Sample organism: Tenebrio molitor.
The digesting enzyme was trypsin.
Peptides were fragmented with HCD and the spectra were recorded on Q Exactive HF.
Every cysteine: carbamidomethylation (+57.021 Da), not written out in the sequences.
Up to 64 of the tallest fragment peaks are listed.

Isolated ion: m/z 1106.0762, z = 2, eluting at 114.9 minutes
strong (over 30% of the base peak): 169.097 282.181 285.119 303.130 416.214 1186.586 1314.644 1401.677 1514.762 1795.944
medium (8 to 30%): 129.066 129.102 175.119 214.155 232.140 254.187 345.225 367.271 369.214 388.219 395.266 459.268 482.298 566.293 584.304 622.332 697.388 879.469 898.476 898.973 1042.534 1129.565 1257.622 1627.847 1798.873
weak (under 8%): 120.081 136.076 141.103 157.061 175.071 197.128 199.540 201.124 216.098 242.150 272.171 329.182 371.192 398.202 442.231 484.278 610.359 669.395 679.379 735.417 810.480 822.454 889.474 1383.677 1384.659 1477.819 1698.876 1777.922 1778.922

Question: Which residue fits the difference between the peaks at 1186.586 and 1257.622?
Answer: With a residue mass of 71.037, alanine (A) matches the gap of 71.036.

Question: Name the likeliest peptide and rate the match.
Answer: SSQIPAILSGAGSYGSLYNLGR (99%)

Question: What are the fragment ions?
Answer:
129.066	int. GA
136.076	Y immonium
141.103	int. PA-CO
157.061	b2-H2O+
169.097	int. PA
175.071	b2+
175.119	y1+
201.124	int. LS
214.155	int. QI-CO
216.098	int. SQ
232.140	y2+
242.150	int. QI
282.181	int. IPA
285.119	b3-H2O+
303.130	b3+
329.182	int. SQI
345.225	y3+
388.219	a4+
395.266	int. IPAI
398.202	b4-H2O+
416.214	b4+
459.268	y4+
482.298	int. PAILS
566.293	b6-H2O+
584.304	b6+
622.332	y5+
669.395	a7+
679.379	b7-H2O+
697.388	b7+
735.417	y6+
810.480	b8+
822.454	y7+
879.469	y8+
889.474	y18-H2O++
898.476	y18++
898.973	y18++ isotope
1042.534	y9+
1129.565	y10+
1186.586	y11+
1257.622	y12+
1314.644	y13+
1383.677	y14-H2O+
1384.659	y14-NH3+
1401.677	y14+
1514.762	y15+
1627.847	y16+
1698.876	y17+
1777.922	y18-H2O+
1778.922	y18-NH3+
1795.944	y18+

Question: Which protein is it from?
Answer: 56 kDa early-staged encapsulation-inducing protein (enp-2, Q9Y1W6), residues 277 to 298.

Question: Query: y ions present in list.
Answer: y1, y2, y3, y4, y5, y6, y7, y8, y9, y10, y11, y12, y13, y14, y15, y16, y17 and y18.

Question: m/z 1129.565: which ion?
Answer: m/z 1129.565 corresponds to y10+, i.e. the last 10 residues (SYGSLYNLGR), charge 1+.

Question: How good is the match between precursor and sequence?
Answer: Theoretical m/z = 1106.0738, thus error = +2.1 ppm.